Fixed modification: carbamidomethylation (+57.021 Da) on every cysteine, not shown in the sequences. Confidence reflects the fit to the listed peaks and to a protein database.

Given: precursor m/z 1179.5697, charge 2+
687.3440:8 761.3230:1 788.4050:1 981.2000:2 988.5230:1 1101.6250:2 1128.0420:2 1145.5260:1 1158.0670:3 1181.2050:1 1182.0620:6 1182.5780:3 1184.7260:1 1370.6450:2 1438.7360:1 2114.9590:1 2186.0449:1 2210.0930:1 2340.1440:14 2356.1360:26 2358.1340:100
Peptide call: [+43.0058]-QSNNKYAASSYLSLTPEQWK [unlikely, 30%] / QSNNK[+43.0058]YAASSYLSLTPEQWK [unlikely, 5%]
Measured neutral mass: 2357.125 Da
Ion assignments for the leading candidate: y(5) at 687.3440, b(6)-NH3 at 761.3230, y(6) at 788.4050, y(8) at 988.5230, y(9) at 1101.6250, b(12) at 1370.6450, y(12) at 1438.7360

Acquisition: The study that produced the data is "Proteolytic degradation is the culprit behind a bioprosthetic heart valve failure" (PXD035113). Source species: Homo sapiens. Digestion: trypsin. Instrument = maXis.